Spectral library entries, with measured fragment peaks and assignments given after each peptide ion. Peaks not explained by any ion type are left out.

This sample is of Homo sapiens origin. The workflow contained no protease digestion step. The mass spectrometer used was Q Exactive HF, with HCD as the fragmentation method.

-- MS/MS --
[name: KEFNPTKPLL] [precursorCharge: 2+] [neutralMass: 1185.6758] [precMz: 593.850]
peak_mz|I|Ion
84.045|97|immonium E-H2O
84.082|999|immonium K-NH3
86.097|532|immonium L/I
87.056|53|immonium N
101.108|117|a1
102.056|116|immonium E
120.081|232|immonium F
132.102|181|y1
230.151|79|a2
240.135|305|b2-H2O
241.119|56|b2-NH3
245.187|112|y2
258.146|83|b2
309.193|55|internal PTK-H2O
313.153|41|internal NPT
327.204|488|internal PTK
339.241|52|internal KPL
342.240|505|y3
373.152|35|internal EFN-H2O
387.204|69|b3-H2O
391.162|35|internal EFN
405.215|117|b3
441.247|70|internal NPTK
460.221|42|internal FNPT
462.752|38|b8-H2O^2
470.336|89|y4
471.757|78|b8^2
502.231|260|b4-NH3
519.259|73|b4
519.295|37|b9-H2O^2
528.302|96|b9^2
537.344|82|internal PTKPL
585.331|55|parent-NH3^2
650.425|41|y6-H2O
668.436|276|y6
717.358|79|b6
782.482|45|y7
827.440|48|b7-H2O
828.428|35|b7-NH3
845.454|279|b7
929.553|91|y8
1058.583|59|y9
Assignment confidence: near certain